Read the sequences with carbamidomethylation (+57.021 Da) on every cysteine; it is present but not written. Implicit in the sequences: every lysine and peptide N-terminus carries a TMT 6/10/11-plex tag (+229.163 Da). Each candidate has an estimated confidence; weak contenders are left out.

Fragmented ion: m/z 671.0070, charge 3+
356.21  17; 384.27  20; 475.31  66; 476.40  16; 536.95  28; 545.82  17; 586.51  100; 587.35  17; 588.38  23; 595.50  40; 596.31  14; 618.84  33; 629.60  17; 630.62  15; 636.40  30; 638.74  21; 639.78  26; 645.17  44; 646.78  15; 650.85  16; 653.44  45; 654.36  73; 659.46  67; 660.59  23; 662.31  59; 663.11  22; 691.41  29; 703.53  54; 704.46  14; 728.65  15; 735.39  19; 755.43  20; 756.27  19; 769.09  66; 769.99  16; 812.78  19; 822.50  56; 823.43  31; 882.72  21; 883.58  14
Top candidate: TQMTPTNSVSFLGENR, probability 0.90
Calculated mass: 2010.0043 Da
Error: -2.6 ppm
Backbone bonds with an ion: 6 of 15
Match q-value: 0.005
Protein's organism: Homo sapiens
Stretches of unproven order: T1-T4, P5-S8, G13-R16
Interpreted peaks:
y4 475.31
y4 13C 476.40
b8-H2O^2+ 536.95
b8^2+ 545.82
b9-H2O^2+ 586.51
y5 588.38
b9^2+ 595.50
b10^2+ 638.74
b4 691.41
b11-H2O^2+ 703.53
y6 735.39
b12^2+ 769.09
y7 822.50
y7 13C 823.43

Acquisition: Origin (species): Homo sapiens. Protease used: trypsin. The peptide ions were fragmented by CID; the mass spectrometer was Orbitrap Fusion Lumos. Low-resolution MS/MS; allow 0.5 m/z on fragment masses.